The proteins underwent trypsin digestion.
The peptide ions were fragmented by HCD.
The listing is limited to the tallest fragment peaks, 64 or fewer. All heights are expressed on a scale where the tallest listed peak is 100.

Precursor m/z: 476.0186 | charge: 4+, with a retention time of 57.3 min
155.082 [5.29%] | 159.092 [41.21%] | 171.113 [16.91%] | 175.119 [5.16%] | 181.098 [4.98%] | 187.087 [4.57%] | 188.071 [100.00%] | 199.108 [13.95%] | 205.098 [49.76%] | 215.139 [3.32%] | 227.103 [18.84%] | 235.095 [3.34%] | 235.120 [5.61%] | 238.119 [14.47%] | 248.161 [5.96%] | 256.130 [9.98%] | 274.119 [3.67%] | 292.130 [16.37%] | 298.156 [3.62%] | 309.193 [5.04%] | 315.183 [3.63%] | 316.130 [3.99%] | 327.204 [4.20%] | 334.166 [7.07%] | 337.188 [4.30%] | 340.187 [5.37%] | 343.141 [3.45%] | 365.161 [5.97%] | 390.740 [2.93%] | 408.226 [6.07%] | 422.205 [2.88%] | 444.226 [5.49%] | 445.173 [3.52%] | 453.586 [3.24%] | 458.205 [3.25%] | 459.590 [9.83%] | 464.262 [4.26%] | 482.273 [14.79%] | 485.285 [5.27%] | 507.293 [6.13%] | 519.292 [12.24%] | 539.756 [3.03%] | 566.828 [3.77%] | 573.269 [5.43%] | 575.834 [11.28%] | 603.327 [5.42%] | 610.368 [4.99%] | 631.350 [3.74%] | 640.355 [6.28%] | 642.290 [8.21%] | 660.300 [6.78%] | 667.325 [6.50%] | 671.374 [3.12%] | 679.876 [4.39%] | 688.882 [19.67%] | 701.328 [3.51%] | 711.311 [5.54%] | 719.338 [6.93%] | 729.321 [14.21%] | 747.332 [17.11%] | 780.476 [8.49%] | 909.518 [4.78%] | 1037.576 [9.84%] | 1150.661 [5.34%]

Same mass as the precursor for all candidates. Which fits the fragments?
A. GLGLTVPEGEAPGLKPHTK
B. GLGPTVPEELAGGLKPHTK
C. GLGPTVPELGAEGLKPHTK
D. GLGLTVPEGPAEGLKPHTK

C, GLGPTVPELGAEGLKPHTK. Totals of matched b and y ions: 6 for A, 11 for B, 14 for C and 7 for D.

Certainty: very high
Assigned peaks: 248.161: y2; 482.273: y4; 610.368: y5; 780.476: y7; 390.740: y7²⁺; 909.518: y8; 1037.576: y10; 519.292: y10²⁺; 1150.661: y11; 575.834: y11²⁺; 640.355: y12²⁺; 688.882: y13²⁺; 459.590: y13³⁺; 171.113: b2; 464.262: y4-H2O; 566.828: y11-H2O²⁺; 631.350: y12-H2O²⁺; 679.876: y13-H2O²⁺; 408.226: b5-H2O; 507.293: b6-H2O; 238.119: GPT-H2O internal; 256.130: GPT internal; 340.187: PEL internal